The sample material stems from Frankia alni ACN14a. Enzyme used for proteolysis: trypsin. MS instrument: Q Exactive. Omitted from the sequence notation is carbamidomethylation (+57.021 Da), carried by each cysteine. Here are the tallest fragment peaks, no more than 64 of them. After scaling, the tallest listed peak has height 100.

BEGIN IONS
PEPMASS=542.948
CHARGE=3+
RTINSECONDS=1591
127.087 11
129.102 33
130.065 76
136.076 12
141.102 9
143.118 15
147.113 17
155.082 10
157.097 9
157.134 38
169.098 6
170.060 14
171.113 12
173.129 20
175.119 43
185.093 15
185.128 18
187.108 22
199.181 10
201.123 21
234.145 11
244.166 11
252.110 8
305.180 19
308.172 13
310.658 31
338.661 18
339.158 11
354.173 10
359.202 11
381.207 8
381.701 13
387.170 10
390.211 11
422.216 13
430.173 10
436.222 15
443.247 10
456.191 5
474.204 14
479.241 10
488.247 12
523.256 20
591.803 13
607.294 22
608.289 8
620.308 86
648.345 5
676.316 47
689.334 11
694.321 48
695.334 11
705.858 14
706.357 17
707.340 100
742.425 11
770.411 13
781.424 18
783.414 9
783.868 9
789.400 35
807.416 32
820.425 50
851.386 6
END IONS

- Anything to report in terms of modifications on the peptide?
  No, there is none to report.

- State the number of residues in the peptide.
  The peptide is 16 residues long.

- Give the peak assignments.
  147.113 = y(1) +K, 234.145 = y(2) +S, 305.180 = y(3) +A, 436.222 = y(4) +M, 523.256 = y(5) +S, 620.308 = y(6) +P, 310.658 = y(6)²⁺, 707.340 = y(7) +S, 354.173 = y(7)²⁺, 820.425 = y(8) +I, 171.113 = b(2) +AV, 308.172 = b(3) +H, 422.216 = b(4) +N, 479.241 = b(5) +G, 607.294 = b(6) +Q, 694.321 = b(7) +S, 807.416 = b(8) +L, 129.102 = y(1)-H2O, 689.334 = y(7)-H2O, 676.316 = b(7)-H2O, 338.661 = b(7)-H2O²⁺, 339.158 = b(7)-NH3²⁺, 789.400 = b(8)-H2O, 143.118 = a(2), 157.097 = internal SP-CO, 173.129 = internal SL-CO, 185.093 = internal SP, 201.123 = internal SL, 252.110 = internal HN, 387.170 = internal PSMA, 474.204 = internal PSMAS

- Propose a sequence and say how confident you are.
  AVHNGQSLISPSMASK
Conf.: 0.99

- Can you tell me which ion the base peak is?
  Ion: y(7). m/z: 707.340. Corresponds to the last 7 residues (SPSMASK), charge 1+.